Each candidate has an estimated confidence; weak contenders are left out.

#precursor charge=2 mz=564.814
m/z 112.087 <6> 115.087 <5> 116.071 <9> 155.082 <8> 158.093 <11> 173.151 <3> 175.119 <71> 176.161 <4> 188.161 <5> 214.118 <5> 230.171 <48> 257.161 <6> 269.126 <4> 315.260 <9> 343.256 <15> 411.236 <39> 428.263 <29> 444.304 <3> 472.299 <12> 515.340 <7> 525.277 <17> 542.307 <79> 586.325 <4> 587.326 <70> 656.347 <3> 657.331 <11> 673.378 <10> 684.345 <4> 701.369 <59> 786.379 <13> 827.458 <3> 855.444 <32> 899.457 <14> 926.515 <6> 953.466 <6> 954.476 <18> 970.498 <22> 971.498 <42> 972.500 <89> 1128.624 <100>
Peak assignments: 175.119 (y1 +R), 428.263 (y4 +PGV), 542.307 (y5 +N), 657.331 (y6 +D), 786.379 (y7 +E), 343.256 (b1 +[TMT6plex]-L), 472.299 (b2 +E), 587.326 (b3 +D), 701.369 (b4 +N), 855.444 (b6 +PG), 158.093 (y1-NH3), 257.161 (y2-NH3), 411.236 (y4-NH3), 525.277 (y5-NH3), 684.345 (b4-NH3), 315.260 (a1), 444.304 (a2), 673.378 (a4), 1128.624 (parent), 155.082 (internal-PG), 269.126 (internal-NPG), 112.087 (imm(R-NH3)), 230.171 (tag ion)
Rank 1: [TMT6plex]-LEDNPGVR 0.99
Elemental formula: C45[13C]4H82N13[15N]O16 | Explained intensity: 73% | Backbone bonds with an ion: 6 of 7 | Protein's organism: Mus musculus | Neutral mass: 1127.613 Da | Residues whose order the peaks leave open: P5-G6

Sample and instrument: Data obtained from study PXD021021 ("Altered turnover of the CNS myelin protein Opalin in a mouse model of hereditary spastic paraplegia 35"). In terms of species, the sample is from Mus musculus. Cleavage enzyme: trypsin. Tandem mass spectra were obtained on LTQ Orbitrap Velos. Multiply charged fragments may be listed at their singly charged m/z, since the data were charge-deconvoluted.